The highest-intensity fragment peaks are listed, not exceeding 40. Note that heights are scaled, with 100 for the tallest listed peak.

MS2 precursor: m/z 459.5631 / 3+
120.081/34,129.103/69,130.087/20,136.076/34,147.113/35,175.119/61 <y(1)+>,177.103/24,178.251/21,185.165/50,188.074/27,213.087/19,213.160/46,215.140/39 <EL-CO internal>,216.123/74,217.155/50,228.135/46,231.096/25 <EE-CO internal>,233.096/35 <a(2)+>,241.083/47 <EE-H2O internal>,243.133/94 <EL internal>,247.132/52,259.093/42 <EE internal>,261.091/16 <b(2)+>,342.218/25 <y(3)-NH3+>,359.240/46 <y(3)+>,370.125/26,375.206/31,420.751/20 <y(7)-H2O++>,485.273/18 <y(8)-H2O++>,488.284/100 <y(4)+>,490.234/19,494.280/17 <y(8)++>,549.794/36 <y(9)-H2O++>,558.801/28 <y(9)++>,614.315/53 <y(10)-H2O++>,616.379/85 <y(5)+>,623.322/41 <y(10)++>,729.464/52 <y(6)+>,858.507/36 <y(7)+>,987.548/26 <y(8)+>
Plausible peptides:
1) MEEEELKEAIR (99%)
Elemental formula: C57H97N15O22S
Precursor error: +1.6 ppm

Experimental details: The biological source of the sample is Moorella thermoacetica ATCC 39073. Sample details: strain: ATCC 39073. Protease: trypsin. The instrument in this experiment was Orbitrap Fusion Lumos; ions were fragmented by HCD.